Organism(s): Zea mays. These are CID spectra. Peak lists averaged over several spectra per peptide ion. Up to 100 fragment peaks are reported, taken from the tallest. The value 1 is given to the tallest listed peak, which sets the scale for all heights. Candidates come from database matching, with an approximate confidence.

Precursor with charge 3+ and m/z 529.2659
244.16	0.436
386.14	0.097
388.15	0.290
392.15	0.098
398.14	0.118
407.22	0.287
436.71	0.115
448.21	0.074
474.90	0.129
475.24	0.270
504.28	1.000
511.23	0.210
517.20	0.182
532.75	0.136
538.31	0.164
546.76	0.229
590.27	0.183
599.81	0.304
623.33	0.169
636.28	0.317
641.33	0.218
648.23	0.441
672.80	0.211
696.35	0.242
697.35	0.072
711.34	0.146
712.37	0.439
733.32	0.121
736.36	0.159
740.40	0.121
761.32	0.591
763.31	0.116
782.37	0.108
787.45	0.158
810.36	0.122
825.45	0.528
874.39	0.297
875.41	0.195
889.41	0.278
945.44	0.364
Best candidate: YSHEMILAHPYPK (prob. 99%)
Modified residues: none | Intensity explained: 66% | Order taken from the database: S2-H3, P12-K13
Annotation: y_4 = 504.28; b_6 = 761.32; y_7 = 825.45; b_5 = 648.23; y_6 = 712.37; y_2 = 244.16; b_8 = 945.44; y_10²⁺ = 599.81; b_7 = 874.39; b_3 = 388.15; y_3 = 407.22; y_5 = 641.33; int. HEMI = 511.23; b_10²⁺ = 590.27; b_4 = 517.20; b_12-H2O²⁺ = 711.34; b_9-H2O²⁺ = 532.75; y_12³⁺ = 474.90; a_6 = 733.32; int. HEM = 398.14